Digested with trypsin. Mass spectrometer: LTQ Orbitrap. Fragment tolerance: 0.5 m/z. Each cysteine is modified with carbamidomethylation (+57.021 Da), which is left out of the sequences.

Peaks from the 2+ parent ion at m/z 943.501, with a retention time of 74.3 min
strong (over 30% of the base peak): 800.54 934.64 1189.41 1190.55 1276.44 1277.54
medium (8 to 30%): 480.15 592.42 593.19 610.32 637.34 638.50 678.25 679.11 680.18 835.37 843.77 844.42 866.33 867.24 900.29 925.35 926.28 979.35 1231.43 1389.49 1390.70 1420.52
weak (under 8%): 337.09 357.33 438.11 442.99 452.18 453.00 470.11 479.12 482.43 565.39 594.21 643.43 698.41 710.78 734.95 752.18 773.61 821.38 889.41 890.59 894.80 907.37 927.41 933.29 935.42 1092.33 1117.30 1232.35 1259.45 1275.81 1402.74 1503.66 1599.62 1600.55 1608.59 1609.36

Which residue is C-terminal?
Arginine, R.

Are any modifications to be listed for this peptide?
Yes, it carries a heavy SILAC label on R17.

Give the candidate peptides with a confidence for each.
QASPLISPLLNDQACPR[Label:13C(6)], 99%

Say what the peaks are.
m/z 438.11: y3 +CPR[Label:13C(6)]
m/z 637.34: y5 +QA
m/z 752.18: y6 +D
m/z 866.33: y7 +N
m/z 979.35: y8 +L
m/z 1092.33: y9 +L
m/z 1189.41: y10 +P
m/z 1276.44: y11 +S
m/z 1389.49: y12 +I
m/z 1599.62: y14 +PL
m/z 800.54: y14++
m/z 844.42: y15++ +S
m/z 610.32: b6
m/z 907.37: b9 +SPL
m/z 1608.59: b15
m/z 1259.45: y11-NH3
m/z 479.12: b5-H2O
m/z 480.15: b5-NH3
m/z 592.42: b6-H2O
m/z 593.19: b6-NH3
m/z 679.11: b7-H2O
m/z 680.18: b7-NH3
m/z 889.41: b9-H2O
m/z 1231.43: b12-H2O
m/z 934.64: p-H2O++
m/z 594.21: b6-NH3 13C
m/z 867.24: y7 13C
m/z 1190.55: y10 13C
m/z 1232.35: b12-H2O 13C
m/z 1277.54: y11 13C
m/z 1600.55: y14 13C

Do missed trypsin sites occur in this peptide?
No missed cleavages.

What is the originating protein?
FERM, ARHGEF and pleckstrin domain-containing protein 1 (Farp1, F8VPU2), residues 510 to 526.

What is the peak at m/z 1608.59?
The ion at m/z 1608.59 is b15, corresponding to the first 15 residues (QASPLISPLLNDQAC), charge 1+.